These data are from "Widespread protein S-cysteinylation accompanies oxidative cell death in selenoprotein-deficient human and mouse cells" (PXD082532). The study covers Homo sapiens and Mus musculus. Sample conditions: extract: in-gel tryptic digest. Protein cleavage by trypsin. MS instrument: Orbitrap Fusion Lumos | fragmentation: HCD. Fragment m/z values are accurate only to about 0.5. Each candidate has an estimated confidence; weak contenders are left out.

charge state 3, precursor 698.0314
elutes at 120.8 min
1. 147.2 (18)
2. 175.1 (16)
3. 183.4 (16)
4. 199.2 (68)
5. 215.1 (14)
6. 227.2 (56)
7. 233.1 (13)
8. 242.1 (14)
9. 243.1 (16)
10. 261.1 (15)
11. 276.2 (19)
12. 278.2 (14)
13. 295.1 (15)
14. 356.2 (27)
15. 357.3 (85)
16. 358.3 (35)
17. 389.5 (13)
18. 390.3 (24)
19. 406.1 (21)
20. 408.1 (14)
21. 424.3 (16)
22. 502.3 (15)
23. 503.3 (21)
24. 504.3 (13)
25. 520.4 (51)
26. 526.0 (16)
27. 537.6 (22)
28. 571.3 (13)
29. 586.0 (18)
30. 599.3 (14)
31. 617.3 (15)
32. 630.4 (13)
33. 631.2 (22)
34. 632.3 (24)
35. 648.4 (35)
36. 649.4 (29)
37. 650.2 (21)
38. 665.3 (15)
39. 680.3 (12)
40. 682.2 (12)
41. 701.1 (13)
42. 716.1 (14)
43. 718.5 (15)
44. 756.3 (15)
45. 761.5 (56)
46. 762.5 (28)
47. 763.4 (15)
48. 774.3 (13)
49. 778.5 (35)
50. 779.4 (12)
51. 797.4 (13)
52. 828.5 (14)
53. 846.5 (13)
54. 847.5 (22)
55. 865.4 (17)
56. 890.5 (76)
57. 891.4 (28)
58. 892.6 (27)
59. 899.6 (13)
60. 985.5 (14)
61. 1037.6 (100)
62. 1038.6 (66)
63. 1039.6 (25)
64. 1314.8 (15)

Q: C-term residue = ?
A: Lysine, written K.

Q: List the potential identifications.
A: LLEFFQNYFEIQYPLK
Estimated confidence: very high

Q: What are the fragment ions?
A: {"y8": 1037.6, "y3": 357.3, "y7": 890.5, "a2": 199.2, "y8 iso1": 1038.6, "b2": 227.2, "y6": 761.5, "y4": 520.4, "b6": 778.5, "y5": 648.4, "y6 iso1": 762.5, "y7 iso1": 891.4, "b3": 356.2, "b5-H2O": 632.3, "b4": 503.3, "y1": 147.2, "y10": 1314.8, "y4-H2O": 502.3, "y5-H2O": 630.4, "b6 iso1": 779.4}

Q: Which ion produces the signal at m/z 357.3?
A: m/z 357.3 corresponds to y3, i.e. the last 3 residues (PLK), charge 1+.

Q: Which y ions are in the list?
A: y1, y3, y4, y5, y6, y7, y8 and y10.